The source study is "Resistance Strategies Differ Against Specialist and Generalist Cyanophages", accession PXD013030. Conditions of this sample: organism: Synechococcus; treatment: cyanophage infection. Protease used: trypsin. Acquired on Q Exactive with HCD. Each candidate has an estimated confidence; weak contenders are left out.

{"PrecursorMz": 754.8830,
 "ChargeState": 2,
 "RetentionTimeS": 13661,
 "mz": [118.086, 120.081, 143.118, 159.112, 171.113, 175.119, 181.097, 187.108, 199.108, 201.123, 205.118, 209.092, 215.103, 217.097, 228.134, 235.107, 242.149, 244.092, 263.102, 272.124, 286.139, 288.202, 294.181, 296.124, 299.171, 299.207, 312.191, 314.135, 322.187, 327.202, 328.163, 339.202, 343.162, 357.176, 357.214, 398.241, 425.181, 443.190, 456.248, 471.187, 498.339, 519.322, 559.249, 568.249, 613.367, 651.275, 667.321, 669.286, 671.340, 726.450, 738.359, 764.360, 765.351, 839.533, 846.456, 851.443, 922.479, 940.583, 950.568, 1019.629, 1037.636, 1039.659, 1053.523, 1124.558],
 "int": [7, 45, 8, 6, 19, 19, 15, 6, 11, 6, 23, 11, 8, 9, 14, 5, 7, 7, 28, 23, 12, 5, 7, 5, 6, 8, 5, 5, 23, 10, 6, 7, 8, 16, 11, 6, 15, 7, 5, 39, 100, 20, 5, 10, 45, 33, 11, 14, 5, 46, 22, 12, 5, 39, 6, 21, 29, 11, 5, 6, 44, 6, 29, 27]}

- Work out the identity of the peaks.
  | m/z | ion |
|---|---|
| 120.081 | immonium F |
| 922.479 | y8 |
| 1053.523 | y9 |
| 1124.558 | y10 |
| 322.187 | y2 |
| 272.124 | b3 |
| 738.359 | y6 |
| 851.443 | y7 |
| 175.119 | y1 |
| 357.176 | internal-DGLA |
| 286.139 | internal-DGL |
| 667.321 | y5 |
| 568.249 | y4 |
| 215.103 | b2 |
| 242.149 | internal-GLA |
| 187.108 | a2 |
| 456.248 | b5 |

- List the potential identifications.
  VDGLAMALAVMDFR
Conf.: almost certain, 99%

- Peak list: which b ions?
  b2, b3 and b5.

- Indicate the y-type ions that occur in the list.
  y1, y2, y4, y5, y6, y7, y8, y9 and y10.

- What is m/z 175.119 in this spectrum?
  The ion at m/z 175.119 is y1, corresponding to the last residue (R), charge 1+.